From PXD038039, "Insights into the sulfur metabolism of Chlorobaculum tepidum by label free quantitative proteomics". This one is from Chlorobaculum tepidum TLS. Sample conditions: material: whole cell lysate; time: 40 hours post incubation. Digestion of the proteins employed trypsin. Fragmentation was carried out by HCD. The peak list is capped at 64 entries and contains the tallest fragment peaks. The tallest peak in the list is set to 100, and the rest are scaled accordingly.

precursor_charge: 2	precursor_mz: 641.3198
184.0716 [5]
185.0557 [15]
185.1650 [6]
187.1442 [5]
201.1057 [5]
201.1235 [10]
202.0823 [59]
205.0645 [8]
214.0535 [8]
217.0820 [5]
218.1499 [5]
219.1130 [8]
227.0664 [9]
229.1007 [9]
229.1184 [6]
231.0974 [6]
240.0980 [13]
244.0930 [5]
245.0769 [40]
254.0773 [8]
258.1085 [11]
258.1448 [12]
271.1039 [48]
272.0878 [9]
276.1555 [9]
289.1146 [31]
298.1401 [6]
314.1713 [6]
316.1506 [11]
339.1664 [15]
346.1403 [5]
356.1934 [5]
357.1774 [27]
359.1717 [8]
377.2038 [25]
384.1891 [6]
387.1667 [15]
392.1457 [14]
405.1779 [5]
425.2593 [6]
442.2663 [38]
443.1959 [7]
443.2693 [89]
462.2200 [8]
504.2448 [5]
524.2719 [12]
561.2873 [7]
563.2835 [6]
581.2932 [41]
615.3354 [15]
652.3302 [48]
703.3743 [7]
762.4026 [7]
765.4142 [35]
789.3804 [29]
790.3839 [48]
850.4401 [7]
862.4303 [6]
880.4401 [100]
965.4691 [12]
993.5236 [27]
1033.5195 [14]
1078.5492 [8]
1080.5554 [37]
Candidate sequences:
1. SNSIDLAGFTEK (0.99)
Elemental formula: C55H88N14O21
Error: +0.2 ppm
Matched intensity: 53%
Cleavages seen: 9 of 11
Protein's organism: Chlorobaculum tepidum
Measured neutral mass: 1280.625 Da
Ions assigned:
- 880.44: y8
- 202.08: b2
- 652.33: y6
- 271.10: b3-H2O
- 581.29: y5
- 1080.56: y10
- 765.41: y7
- 289.11: b3
- 993.52: y9
- 357.18: DLAG internal
- 377.20: y3
- 185.06: b2-NH3
- 524.27: y4
- 258.14: y2-H2O
- 316.15: SID internal
- 201.12: SI internal
- 272.09: b3-NH3
- 276.16: y2
- 229.12: ID internal
- 384.19: b4-H2O
- 862.43: y8-H2O
- 298.14: SID-H2O internal
- 563.28: y5-H2O
- 231.10: TE internal
- 184.07: b2-H2O
Another precursor seems to contribute: EDFVPMVDEAK/2 at m/z 640.30, with y2 218.15, b2 245.08, b3 392.15, y4 462.22, y5 561.29, y7 789.38